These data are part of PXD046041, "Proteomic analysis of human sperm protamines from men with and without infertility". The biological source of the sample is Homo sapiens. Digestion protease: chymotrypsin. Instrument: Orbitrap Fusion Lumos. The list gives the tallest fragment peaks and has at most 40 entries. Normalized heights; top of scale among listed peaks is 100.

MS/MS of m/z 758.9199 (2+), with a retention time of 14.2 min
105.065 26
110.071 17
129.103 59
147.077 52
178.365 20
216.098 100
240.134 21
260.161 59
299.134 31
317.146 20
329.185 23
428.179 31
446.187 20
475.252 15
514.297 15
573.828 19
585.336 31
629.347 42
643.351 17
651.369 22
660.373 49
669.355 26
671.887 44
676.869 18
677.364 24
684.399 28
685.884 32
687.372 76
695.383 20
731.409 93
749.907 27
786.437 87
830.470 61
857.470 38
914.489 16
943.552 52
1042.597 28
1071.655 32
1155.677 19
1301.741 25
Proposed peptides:
#1 SQTEKLVAGKSQIQ (0.99)
Monoisotopic mass: 1515.8257 Da | Error: -0.3 ppm | Explained intensity: 80% | Protein match: Semenogelin-1 (SEMG1, P04279) | Protein positions: 376-389 | Protein's organism: Homo sapiens | Measured neutral mass: 1515.825 Da | Peptide ends: one end was not made by the enzyme
What each peak is:
y1: 147.077
y2: 260.161
y4: 475.252
y6: 660.373
y7: 731.409
y8: 830.470
y9: 943.552
y10: 1071.655
y12: 1301.741
y12^2: 651.369
b2: 216.098
b3: 317.146
b4: 446.187
b6: 687.372
b7: 786.437
b8: 857.470
b9: 914.489
b10: 1042.597
b12^2: 629.347
b13^2: 685.884
y5-H2O: 585.336
y6-NH3: 643.351
b3-H2O: 299.134
b4-H2O: 428.179
b6-H2O: 669.355
b13-H2O^2: 676.869
b13-NH3^2: 677.364
prec-H2O^2: 749.907
internal SQI: 329.185